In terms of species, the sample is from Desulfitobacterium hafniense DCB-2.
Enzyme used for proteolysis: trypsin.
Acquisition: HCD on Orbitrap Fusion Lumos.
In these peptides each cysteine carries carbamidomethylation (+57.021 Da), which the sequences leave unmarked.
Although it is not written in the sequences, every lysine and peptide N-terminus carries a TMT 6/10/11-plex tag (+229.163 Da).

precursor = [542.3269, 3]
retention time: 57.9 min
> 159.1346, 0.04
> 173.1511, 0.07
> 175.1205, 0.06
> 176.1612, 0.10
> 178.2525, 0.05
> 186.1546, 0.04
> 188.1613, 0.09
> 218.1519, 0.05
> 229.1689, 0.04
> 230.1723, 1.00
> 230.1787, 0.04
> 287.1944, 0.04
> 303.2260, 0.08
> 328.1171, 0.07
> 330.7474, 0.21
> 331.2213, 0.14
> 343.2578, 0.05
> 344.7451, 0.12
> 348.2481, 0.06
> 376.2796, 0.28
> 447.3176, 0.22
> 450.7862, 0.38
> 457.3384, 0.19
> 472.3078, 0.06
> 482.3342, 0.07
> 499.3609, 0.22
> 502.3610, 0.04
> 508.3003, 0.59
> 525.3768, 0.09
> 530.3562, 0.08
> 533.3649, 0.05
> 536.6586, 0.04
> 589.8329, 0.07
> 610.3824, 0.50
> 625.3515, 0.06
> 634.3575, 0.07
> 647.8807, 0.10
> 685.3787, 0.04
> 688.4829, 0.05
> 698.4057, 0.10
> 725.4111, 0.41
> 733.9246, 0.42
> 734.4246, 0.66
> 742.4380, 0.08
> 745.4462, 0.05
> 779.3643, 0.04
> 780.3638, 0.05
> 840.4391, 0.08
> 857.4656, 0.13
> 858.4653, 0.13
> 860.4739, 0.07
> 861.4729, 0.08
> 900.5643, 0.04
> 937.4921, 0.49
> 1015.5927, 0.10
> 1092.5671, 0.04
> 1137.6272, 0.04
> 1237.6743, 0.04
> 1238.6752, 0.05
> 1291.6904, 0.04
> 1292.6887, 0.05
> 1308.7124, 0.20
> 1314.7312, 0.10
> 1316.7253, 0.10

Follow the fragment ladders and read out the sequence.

The precursor's neutral mass is 1623.959 Da, given m/z 542.3269 and charge 3+.

y ladder, starting at 19.018 for water plus a proton, read from the C-terminus:
y1 376.2796: +357.2618 = K(+229.16)
y2 447.3176: +71.0380 = A
y3 610.3824: +163.0648 = Y
y4 725.4111: +115.0287 = D
y5 840.4391: +115.0280 = D
y6 937.4921: +97.0530 = P
MH+ exceeds the last y ion by 687.47, corresponding to a gap, perhaps K(+229.16) + T, after taking off the terminal +229.16

b fragments, read from the N-terminus, starting with one proton (1.007):
b1 331.2213: +330.2140 = T with the terminal +229.16
b2 688.4829: +357.2616 = K(+229.16)
b4 900.5643: +212.0814 = a gap, perhaps D + P
b5 1015.5927: +115.0284 = D
Beyond the last b ion, up to the whole peptide (MH+, less water): 591.36 = a gap of unknown composition

So the match is TKPDDYAK, and its mass works out to 1623.944 Da.

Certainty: 0.99
Fragment annotation:
376.2796: y1
447.3176: y2
610.3824: y3
725.4111: y4
840.4391: y5
937.4921: y6
647.8807: y7++
331.2213: b1
688.4829: b2
344.7451: b2++
900.5643: b4
450.7862: b4++
1015.5927: b5
508.3003: b5++
589.8329: b6++
625.3515: b7++
303.2260: a1
328.1171: int. PDD
685.3787: int. KPDD
230.1723: intact tag